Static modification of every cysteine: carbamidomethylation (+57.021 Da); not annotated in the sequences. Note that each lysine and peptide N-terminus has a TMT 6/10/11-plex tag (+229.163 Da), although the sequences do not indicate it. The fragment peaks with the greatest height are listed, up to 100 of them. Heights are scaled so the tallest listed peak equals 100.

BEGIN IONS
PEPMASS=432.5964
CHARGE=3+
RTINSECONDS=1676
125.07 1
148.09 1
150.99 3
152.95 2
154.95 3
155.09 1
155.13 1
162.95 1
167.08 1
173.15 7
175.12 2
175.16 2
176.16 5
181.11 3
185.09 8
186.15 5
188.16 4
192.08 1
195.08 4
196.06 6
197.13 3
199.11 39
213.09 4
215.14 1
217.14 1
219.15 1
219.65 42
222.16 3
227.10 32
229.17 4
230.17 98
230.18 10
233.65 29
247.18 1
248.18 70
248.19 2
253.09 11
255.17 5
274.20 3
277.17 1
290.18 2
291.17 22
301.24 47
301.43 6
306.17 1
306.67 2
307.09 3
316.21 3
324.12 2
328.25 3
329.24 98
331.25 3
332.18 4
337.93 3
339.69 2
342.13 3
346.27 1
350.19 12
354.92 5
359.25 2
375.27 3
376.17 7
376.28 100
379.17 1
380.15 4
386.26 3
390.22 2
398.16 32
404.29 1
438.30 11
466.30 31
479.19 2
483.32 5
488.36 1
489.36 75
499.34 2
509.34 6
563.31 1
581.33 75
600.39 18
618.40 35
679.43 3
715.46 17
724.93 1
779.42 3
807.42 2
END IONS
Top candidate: VHDPEIK
Match confidence: very high, 99%
Molecular formula: C53[13C]8H100N12[15N]2O16
Share of listed intensity explained: 70%
Cleavages seen: 6 of 6
Protein: Serine/threonine-protein kinase WNK2 (Wnk2, Q3UH66)
Position in protein: 421-427
Protein's organism: Mus musculus
Observed mass: 1294.767 Da
Identified fragments: 185.09 [DP-CO internal], 199.11 [PE-CO internal], 213.09 [DP internal], 227.10 [PE internal], 230.17 [intact tag], 233.65 [b2++], 253.09 [HD internal], 291.17 [b3++], 301.24 [a1], 324.12 [DPE-H2O internal], 329.24 [b1], 339.69 [b4++], 342.13 [DPE internal], 359.25 [y1-NH3], 376.28 [y1], 438.30 [a2], 466.30 [b2], 479.19 [HDPE internal], 489.36 [y2], 563.31 [b3-H2O], 581.33 [b3], 600.39 [y3-H2O], 618.40 [y3], 715.46 [y4], 779.42 [a5], 807.42 [b5]

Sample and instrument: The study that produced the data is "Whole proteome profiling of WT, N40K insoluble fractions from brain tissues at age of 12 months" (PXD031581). Origin (species): Mus musculus. Sample details: run type: fraction series; material: hippocampus; time: 12 months of age; extract: RIPA-insoluble fraction (8 M urea, 2% SDS); tmt mix: wild type and N40K transgenic; fraction: 35. Enzyme: trypsin. The fragmentation method was HCD, and the measurements were made on Q Exactive HF.